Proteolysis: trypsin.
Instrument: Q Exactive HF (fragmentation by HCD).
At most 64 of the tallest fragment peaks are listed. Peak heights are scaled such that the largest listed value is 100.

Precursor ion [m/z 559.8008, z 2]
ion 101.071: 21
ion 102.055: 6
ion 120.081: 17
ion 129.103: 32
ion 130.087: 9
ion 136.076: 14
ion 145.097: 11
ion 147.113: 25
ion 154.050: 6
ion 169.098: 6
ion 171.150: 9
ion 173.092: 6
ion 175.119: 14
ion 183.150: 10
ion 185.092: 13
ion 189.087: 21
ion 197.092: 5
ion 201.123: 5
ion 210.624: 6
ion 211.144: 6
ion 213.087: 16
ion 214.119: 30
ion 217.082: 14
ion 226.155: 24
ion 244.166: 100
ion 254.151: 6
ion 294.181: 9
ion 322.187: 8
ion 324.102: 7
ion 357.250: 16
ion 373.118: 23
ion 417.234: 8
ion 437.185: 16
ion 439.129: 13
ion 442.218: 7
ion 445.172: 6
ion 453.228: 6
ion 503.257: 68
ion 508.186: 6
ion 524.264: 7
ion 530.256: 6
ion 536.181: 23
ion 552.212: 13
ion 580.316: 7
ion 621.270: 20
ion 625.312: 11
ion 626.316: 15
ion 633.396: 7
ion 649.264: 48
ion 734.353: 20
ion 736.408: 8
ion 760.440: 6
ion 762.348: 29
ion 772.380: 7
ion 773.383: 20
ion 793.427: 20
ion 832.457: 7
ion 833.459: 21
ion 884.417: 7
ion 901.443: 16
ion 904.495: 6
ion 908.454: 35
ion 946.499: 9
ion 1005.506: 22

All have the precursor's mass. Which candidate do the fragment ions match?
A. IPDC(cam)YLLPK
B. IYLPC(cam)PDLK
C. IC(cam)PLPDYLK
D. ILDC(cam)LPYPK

Best fit: A

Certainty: near certain
Ion assignments: y2 = 244.166, y8++ = 503.257, b5 = 649.264, y7 = 908.454, y1-H2O = 129.103, b6 = 762.348, y1 = 147.113, y2-H2O = 226.155, internal PDC(cam)Y = 536.181, internal PDC(cam) = 373.118, y8 = 1005.506, a5 = 621.270, a6 = 734.353, y6 = 793.427, internal PD = 213.087, y3 = 357.250, internal C(cam)YL = 437.185, immonium Y = 136.076, internal DC(cam)Y = 439.129, internal DC(cam)YL = 552.212, internal PD-CO = 185.092, a2 = 183.150, y1-NH3 = 130.087, y5 = 633.396, internal C(cam)Y = 324.102, b2 = 211.144